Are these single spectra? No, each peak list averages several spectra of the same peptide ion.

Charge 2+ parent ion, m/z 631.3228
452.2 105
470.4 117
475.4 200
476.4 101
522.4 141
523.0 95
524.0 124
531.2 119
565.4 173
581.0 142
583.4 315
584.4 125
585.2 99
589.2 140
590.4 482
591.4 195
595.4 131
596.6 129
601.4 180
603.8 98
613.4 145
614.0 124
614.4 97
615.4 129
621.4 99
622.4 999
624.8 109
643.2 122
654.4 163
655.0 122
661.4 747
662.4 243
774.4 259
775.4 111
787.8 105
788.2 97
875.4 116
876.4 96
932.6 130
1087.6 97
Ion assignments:
470.4: b5-H2O+
475.4: y4+
583.4: b6-H2O+
584.4: b6-H2O+ isotope
590.4: y5+
591.4: y5+ isotope
601.4: b6+
622.4: precursor-H2O++
654.4: b7-H2O+
661.4: y6+
662.4: y6+ isotope
774.4: y7+
775.4: y7+ isotope
875.4: y8+
932.6: y9+
1087.6: b11+
Likeliest peptide: SLEGTLADTQAR - confident
PTMs: none
Molecular formula: C51H88N16O21
Calculated mass: 1260.6310 Da
Bond coverage: 7 of 11

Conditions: Derived from Danio rerio. Fragmented by CID. Fragment m/z values are accurate only to about 0.5.